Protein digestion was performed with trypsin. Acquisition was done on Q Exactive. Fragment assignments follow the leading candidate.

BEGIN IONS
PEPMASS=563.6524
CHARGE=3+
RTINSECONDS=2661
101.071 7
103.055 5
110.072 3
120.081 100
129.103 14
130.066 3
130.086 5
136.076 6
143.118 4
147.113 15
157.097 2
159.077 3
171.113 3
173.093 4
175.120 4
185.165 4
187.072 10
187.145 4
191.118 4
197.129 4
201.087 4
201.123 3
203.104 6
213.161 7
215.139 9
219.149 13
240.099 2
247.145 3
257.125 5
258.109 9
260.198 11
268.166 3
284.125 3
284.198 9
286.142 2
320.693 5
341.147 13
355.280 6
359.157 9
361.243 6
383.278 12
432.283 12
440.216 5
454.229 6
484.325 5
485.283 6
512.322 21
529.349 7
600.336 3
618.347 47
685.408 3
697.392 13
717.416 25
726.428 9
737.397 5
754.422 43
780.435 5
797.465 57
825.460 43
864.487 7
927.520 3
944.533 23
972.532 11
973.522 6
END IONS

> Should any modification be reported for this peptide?
No reportable modification.

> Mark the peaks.
147.11 [y1 +K] | 260.20 [y2 +I] | 361.24 [y3 +T] | 432.28 [y4 +A] | 618.35 [y6 +GE] | 717.42 [y7 +V] | 864.49 [y8 +F] | 383.28 [b3 +RLI] | 512.32 [b4 +E] | 320.69 [b5²⁺ +Q] | 754.42 [b7 +GG] | 825.46 [b8 +A] | 972.53 [b9 +F] | 129.10 [y1-H2O] | 130.09 [y1-NH3] | 600.34 [y6-H2O] | 737.40 [b7-NH3] | 355.28 [a3] | 484.33 [a4] | 726.43 [a7] | 797.47 [a8] | 944.53 [a9] | 157.10 [internal-VG] | 159.08 [internal-GE-CO] | 173.09 [internal-AT] | 187.07 [internal-GE] | 187.15 [internal-TI-CO] | 197.13 [internal-TI-H2O] | 201.09 [internal-EA] | 215.14 [internal-TI] | 219.15 [internal-FV-CO] | 240.10 [internal-EQ-H2O] | 247.15 [internal-FV] | 258.11 [internal-EQ] | 286.14 [internal-VGE] | 359.16 [internal-GEAT] | 101.07 [immonium Q] | 120.08 [immonium F]

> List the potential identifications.
RLIEQGGAFVGEATIK
Certainty: 0.99